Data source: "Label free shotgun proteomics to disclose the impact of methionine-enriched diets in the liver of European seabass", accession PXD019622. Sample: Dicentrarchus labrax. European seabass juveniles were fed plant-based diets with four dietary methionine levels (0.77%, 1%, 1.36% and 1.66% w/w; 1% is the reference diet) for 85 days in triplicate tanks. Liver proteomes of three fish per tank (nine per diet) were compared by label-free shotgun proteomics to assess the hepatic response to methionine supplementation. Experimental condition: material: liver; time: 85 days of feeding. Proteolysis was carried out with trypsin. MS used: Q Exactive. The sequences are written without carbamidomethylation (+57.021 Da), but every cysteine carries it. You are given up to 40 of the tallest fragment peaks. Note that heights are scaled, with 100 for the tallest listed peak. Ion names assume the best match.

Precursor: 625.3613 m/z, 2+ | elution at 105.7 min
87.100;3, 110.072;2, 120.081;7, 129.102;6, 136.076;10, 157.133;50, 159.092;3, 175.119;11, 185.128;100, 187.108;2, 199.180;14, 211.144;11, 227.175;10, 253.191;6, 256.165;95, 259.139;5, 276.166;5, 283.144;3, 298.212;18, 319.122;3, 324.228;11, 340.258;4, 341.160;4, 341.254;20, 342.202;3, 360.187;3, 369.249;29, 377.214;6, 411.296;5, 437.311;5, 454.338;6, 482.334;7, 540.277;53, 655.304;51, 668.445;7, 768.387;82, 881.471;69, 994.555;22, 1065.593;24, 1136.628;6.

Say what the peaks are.
175.119 y1+; 276.166 y2+; 377.214 y3+; 540.277 y4+; 655.304 y5+; 768.387 y6+; 881.471 y7+; 994.555 y8+; 1065.593 y9+; 1136.628 y10+; 185.128 b2+; 256.165 b3+; 369.249 b4+; 482.334 b5+; 259.139 y2-NH3+; 360.187 y3-NH3+; 157.133 a2+; 341.254 a4+; 454.338 a5+; 199.180 int LL-CO; 227.175 int LL; 298.212 int ALL; 340.258 int LLL; 342.202 int LLD; 411.296 int ALLL; 136.076 imm. Y

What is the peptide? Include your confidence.
- LAALLLDYTTR | 0.99